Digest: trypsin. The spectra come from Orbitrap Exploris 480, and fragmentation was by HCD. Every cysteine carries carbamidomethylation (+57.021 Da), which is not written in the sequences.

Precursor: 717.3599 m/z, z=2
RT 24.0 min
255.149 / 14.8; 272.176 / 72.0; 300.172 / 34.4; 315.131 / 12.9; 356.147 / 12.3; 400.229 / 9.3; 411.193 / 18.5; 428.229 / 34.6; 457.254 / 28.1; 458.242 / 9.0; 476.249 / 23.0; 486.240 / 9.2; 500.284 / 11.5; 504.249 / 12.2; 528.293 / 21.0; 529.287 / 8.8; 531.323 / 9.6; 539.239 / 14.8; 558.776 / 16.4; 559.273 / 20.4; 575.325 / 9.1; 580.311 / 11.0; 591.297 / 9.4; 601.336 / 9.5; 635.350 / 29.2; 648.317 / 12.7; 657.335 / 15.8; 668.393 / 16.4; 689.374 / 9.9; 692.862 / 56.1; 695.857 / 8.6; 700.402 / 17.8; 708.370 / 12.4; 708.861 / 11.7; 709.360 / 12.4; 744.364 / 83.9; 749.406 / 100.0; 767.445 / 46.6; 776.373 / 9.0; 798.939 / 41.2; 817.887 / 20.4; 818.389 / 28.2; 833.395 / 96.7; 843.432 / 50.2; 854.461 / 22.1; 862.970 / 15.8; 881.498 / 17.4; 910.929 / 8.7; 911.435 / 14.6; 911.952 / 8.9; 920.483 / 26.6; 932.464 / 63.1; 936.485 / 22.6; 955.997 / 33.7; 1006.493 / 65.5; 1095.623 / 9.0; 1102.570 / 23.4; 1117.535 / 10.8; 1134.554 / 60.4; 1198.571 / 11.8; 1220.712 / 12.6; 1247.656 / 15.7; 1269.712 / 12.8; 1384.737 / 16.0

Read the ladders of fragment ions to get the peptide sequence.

Precursor neutral mass is 1432.705 Da (m/z 717.3599, charge state 2+).

Here is the y series, read from the C-terminus and starting from water plus a proton (19.018):
y? 400.229: +381.211 = an unread stretch
y? 457.254: +57.025 = G
y? 528.293: +71.039 = A
y? 657.335: +129.042 = E
y? 744.364: +87.029 = S
y? 843.432: +99.068 = V
y? 1006.493: +163.061 = Y
y? 1134.554: +128.061 = Q
y? 1247.656: +113.102 = L/I
Last y -> MH+ (whole peptide): 186.06 = W

b ladder (N-terminus first), start = proton (1.007):
b2 300.172: +299.165 = a gap, perhaps L/I + W
b3 428.229: +128.057 = Q
b4 591.297: +163.068 = Y

These steps get as far as WLQYVSEAG{381.211}, leaving the gaps open. Mass does not tell L from I, so L stands for either.

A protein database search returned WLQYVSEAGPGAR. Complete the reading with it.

The gap of 381.211 is PGAR, calculated 381.212.
The peptide's calculated mass is 1432.710 Da.

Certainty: 0.99
Interpreted peaks: 400.229 = y4+, 457.254 = y5+, 528.293 = y6+, 657.335 = y7+, 744.364 = y8+, 843.432 = y9+, 1006.493 = y10+, 1134.554 = y11+, 1247.656 = y12+, 300.172 = b2+, 428.229 = b3+, 591.297 = b4+, 1117.535 = y11-NH3+, 558.776 = y11-H2O++, 559.273 = y11-NH3++, 272.176 = a2+, 708.370 = precursor-H2O++, 708.861 = precursor-NH3++, 709.360 = precursor-NH3++ isotope